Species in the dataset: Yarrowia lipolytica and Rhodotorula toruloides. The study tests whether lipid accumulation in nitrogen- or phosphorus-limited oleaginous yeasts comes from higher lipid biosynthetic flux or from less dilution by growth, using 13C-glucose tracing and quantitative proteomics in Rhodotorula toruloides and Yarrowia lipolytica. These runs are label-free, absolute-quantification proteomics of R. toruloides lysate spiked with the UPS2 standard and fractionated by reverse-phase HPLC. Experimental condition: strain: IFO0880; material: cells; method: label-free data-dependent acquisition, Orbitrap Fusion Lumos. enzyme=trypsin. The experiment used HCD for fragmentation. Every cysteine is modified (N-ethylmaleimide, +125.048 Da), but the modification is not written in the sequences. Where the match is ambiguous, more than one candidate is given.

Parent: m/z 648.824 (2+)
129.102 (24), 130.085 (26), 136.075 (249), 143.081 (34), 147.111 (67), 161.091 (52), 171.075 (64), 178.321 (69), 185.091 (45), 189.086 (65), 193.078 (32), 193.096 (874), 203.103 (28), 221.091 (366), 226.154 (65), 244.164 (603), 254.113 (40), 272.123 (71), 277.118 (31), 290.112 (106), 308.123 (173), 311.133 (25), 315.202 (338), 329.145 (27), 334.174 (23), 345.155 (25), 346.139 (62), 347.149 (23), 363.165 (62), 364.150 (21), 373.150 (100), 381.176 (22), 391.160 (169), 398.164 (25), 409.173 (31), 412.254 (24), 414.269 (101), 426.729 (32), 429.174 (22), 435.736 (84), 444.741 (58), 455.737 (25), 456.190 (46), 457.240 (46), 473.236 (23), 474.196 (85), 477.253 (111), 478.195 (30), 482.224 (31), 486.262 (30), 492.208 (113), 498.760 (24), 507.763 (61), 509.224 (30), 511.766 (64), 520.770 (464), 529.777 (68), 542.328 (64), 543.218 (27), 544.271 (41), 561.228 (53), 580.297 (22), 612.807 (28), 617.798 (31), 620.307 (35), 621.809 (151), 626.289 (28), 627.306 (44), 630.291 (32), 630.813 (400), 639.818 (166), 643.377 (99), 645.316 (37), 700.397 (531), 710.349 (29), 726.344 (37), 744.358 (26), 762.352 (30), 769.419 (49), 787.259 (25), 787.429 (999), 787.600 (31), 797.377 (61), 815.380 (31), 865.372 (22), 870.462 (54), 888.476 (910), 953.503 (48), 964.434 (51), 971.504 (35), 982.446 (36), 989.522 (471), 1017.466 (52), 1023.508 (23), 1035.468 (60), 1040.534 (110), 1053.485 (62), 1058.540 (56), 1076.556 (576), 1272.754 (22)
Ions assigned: 129.102 (y(1)-H2O), 130.085 (y(1)-NH3), 136.075 (Y immonium), 147.111 (y(1)), 161.091 (internal ST-CO), 171.075 (internal ST-H2O), 185.091 (internal TT-H2O), 189.086 (internal ST), 193.096 (a(2)), 203.103 (internal TT), 221.091 (b(2)), 226.154 (y(2)-H2O), 244.164 (y(2)), 290.112 (b(3)-H2O), 308.123 (b(3)), 315.202 (y(3)), 381.176 (a(4)), 391.160 (b(4)-H2O), 409.173 (b(4)), 414.269 (y(4)), 435.736 (y(9)-H2O²⁺), 444.741 (y(9)²⁺), 486.262 (y(10)-H2O²⁺), 492.208 (b(5)-H2O), 529.777 (y(11)-H2O²⁺), 542.328 (y(5)), 620.307 (y(12)²⁺), 639.818 (parent-H2O²⁺), 643.377 (y(6)), 700.397 (y(7)), 769.419 (y(8)-H2O), 787.429 (y(8)), 865.372 (b(9)-H2O), 870.462 (y(9)-H2O), 888.476 (y(9)), 964.434 (b(10)-H2O), 971.504 (y(10)-H2O), 982.446 (b(10)), 989.522 (y(10)), 1035.468 (b(11)-H2O), 1053.485 (b(11)), 1058.540 (y(11)-H2O), 1076.556 (y(11))
First choice: GYSTTSGTQVAPK
Probability: 99%
Theoretical neutral mass: 1295.6357 Da
Matched intensity: 72%
Cleavages seen: 12 of 12
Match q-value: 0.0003
From protein: PrpF protein (FGENESH: predicted gene_16.120, A0A0K3CQF9)
Residues: 324-336
Protein's organism: Rhodotorula toruloides
Residues whose order the peaks leave open: none